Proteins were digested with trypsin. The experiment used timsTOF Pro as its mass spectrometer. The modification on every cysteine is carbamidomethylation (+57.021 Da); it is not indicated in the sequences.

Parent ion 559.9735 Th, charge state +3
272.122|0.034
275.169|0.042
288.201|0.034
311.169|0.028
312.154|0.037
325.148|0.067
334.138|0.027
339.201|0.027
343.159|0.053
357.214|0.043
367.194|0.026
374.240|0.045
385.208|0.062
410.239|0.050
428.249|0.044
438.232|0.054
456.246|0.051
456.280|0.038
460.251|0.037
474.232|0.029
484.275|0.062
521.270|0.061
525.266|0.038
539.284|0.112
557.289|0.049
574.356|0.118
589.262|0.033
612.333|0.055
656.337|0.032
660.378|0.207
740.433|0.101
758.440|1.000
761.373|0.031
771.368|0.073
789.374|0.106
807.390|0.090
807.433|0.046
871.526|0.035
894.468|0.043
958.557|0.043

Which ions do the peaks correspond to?
275.169 = y(2) +QK, 374.240 = y(3) +V, 574.356 = y(5) +SL, 758.440 = y(7) +PS, 871.526 = y(8) +L, 958.557 = y(9) +S, 343.159 = b(3) +EVN, 456.246 = b(4) +I, 557.289 = b(5) +T, 807.390 = b(7) +YS, 357.214 = y(3)-17, 740.433 = y(7)-18, 325.148 = b(3)-18, 438.232 = b(4)-18, 539.284 = b(5)-18, 789.374 = b(7)-18, 428.249 = a(4), 272.122 = int. PSS, 385.208 = int. SLPS, 484.275 = int. PSSLV, 612.333 = int. PSSLVQ

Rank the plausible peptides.
EVNITYSLPSSLVQK, secure

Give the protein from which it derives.
SusC-like TonB-dependent receptor (Fjoh_0403, A5FMY7), residues 1010 to 1024.

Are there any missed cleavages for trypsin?
Zero missed sites.

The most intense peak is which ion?
m/z: 758.440 | Ion: y(7) | Description: the last 7 residues (PSSLVQK), charge 1+